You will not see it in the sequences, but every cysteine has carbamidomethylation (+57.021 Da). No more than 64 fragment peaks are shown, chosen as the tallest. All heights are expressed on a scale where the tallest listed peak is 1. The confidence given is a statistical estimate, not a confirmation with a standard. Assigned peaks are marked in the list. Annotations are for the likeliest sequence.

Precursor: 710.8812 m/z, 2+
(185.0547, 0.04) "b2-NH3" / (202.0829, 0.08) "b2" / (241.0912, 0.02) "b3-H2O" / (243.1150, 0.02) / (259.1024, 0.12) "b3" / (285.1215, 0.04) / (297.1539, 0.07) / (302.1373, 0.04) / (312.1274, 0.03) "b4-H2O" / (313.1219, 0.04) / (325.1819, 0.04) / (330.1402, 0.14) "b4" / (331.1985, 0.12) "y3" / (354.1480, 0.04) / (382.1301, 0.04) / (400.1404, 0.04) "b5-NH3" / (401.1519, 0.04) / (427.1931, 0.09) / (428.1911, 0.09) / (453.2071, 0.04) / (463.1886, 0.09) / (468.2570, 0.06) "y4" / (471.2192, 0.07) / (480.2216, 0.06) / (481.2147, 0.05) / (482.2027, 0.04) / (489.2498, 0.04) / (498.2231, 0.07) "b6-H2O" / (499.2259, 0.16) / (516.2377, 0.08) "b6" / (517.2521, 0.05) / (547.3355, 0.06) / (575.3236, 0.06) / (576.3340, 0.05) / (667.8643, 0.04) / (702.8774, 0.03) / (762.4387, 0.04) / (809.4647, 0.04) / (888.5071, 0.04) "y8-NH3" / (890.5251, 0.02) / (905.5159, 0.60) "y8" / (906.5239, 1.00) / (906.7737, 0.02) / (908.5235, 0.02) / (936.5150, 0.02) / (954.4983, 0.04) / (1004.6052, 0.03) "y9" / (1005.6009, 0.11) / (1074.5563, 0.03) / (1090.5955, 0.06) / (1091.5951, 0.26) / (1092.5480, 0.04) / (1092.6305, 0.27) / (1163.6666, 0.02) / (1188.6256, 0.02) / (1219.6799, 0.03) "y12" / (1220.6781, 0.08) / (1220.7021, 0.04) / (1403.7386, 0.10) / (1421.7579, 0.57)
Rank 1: SNGASVPLNIHPSK
Confidence in the match: moderate
Could also be: SNGASVPINIHPSK - very low
These differ only by I and L, which have the same mass.

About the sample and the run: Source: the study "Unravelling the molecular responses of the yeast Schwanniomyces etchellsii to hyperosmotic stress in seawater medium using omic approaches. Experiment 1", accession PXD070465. Conditions of this sample: organism: Schwanniomyces etchellsii; strain: CECT 11406; material: yeast cells. Digestion of the proteins employed trypsin. MS used: TripleTOF 6600+.